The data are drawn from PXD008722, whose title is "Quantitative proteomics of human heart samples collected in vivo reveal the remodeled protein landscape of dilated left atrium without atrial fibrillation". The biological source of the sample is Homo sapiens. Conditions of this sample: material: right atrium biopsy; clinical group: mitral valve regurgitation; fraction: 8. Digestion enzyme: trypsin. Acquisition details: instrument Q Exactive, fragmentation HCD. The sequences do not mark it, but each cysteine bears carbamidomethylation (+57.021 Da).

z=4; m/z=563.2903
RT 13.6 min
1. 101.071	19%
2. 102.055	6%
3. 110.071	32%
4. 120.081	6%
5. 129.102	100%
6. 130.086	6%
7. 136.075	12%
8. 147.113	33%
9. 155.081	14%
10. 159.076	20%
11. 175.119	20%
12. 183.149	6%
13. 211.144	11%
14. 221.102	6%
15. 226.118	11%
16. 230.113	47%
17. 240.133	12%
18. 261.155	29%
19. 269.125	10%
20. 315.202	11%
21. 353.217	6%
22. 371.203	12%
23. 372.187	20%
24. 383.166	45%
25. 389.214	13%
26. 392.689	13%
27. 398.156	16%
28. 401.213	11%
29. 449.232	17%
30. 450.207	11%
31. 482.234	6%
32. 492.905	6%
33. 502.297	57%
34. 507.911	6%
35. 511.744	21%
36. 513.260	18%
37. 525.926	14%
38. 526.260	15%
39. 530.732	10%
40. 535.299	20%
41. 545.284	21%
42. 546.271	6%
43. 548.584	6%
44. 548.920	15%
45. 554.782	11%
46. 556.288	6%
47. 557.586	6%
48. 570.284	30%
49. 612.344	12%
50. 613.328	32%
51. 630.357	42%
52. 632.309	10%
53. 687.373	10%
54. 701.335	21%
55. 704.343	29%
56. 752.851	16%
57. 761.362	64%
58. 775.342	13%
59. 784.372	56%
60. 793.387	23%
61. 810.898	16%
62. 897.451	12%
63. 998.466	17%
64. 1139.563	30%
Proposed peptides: {"CGSKDNIKHVPGGGNVQIQNK": "fairly confident, 90%"}
Modifications: only the fixed ones
Calculated mass: 2249.1335 Da
Error: -0.6 ppm
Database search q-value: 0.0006
Source protein: Microtubule-associated protein 4 (MAP4, P27816)
Taxon: Homo sapiens
Observed mass: 2249.132 Da
Fragment ions: 101.071 [Imm-Q], 110.071 [Imm-H], 129.102 [y1-H2O], 130.086 [y1-NH3], 147.113 [y1], 261.155 [y2], 269.125 [int. PGGG], 371.203 [y3-H2O], 372.187 [y3-NH3], 383.166 [int. PGGGN], 389.214 [y3], 482.234 [int. PGGGNV], 502.297 [y4], 507.911 [b15^3], 511.744 [b9-H2O^2], 570.284 [b10^2], 613.328 [y5-NH3], 630.357 [y5], 704.343 [b14^2], 752.851 [b15-NH3^2], 761.362 [b15^2], 775.342 [b7], 810.898 [b16^2], 1139.563 [b10]